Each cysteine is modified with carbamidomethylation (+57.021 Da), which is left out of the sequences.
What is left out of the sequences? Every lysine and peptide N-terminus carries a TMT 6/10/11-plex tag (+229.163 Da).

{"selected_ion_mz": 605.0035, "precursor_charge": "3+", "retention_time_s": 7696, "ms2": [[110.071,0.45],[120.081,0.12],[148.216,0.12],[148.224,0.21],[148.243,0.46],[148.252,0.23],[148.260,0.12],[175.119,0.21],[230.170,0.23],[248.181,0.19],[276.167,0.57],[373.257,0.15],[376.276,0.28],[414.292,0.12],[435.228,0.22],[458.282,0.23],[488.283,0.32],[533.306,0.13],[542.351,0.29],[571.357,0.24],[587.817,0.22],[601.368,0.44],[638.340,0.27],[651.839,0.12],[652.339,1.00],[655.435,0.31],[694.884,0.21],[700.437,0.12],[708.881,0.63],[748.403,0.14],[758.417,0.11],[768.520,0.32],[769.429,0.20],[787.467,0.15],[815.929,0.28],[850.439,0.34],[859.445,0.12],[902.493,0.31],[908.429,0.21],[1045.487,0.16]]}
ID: ALQLLHCFPLDTR
Est. probability: 0.99
Competing matches: n/a
PTMs: only the fixed ones | Monoisotopic mass: 1811.9919 Da | Precursor error: -1.8 ppm | Protein: Ubiquitin-activating enzyme E1 C-terminal domain-containing protein (UBA6, A0ABI7XLC8) | Location: 715-727 | Species: Felis catus | Precursor neutral mass: 1811.989 Da
Ions assigned: imm H (110.071); imm F (120.081); y1 (175.119); tag ion (230.170); y2 (276.167); b2 (414.292); b7++ (533.306); b3 (542.351); b4 (655.435); y6 (748.403); b5 (768.520); b11++ (769.429); y7 (908.429); y8 (1045.487)

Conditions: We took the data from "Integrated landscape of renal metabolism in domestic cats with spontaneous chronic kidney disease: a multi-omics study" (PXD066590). Taxonomy: Felis catus. Sample conditions: material: kidney medulla. The digestion used trypsin. The instrument in this experiment was Orbitrap Fusion Lumos.